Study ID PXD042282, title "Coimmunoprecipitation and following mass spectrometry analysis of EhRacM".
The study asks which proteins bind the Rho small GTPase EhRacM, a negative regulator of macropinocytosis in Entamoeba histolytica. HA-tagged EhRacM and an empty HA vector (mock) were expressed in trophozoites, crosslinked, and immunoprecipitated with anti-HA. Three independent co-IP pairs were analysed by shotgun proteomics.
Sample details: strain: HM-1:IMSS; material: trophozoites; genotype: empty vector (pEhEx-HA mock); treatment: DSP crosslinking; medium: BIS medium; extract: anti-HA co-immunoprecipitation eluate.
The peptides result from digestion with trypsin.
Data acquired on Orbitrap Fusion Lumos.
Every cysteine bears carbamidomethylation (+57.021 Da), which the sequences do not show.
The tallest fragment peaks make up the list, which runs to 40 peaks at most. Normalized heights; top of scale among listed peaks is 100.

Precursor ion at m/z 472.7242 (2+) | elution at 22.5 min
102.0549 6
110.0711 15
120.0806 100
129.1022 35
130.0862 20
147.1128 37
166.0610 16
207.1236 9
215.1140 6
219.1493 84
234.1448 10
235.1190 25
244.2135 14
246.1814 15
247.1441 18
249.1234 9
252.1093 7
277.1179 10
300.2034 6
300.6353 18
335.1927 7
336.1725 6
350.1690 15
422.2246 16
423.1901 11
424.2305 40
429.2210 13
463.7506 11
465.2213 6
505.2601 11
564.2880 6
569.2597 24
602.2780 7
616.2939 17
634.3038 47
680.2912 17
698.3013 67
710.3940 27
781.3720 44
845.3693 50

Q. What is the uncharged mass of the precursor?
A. Mass (neutral) 943.434 Da, computed as (m/z − 1.00728) × 2.

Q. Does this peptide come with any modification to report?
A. Yes. To report: oxidation on M4.

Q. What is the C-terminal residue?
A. Lysine (K).

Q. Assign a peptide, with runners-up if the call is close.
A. VFEM(+15.99)STSK
Chance of being right: 0.99
Not ruled out: n/a

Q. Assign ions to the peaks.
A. [(102.0549, "immonium E"), (120.0806, "immonium F"), (129.1022, "y1-H2O"), (130.0862, "y1-NH3"), (147.1128, "y1"), (219.1493, "a2"), (234.1448, "y2"), (247.1441, "b2"), (249.1234, "internal-FE-CO"), (277.1179, "internal-FE"), (335.1927, "y3"), (422.2246, "y4"), (423.1901, "y7²⁺"), (505.2601, "y5-CH4SO"), (569.2597, "y5"), (634.3038, "y6-CH4SO"), (680.2912, "y6-H2O"), (698.3013, "y6"), (781.3720, "y7-CH4SO"), (845.3693, "y7")]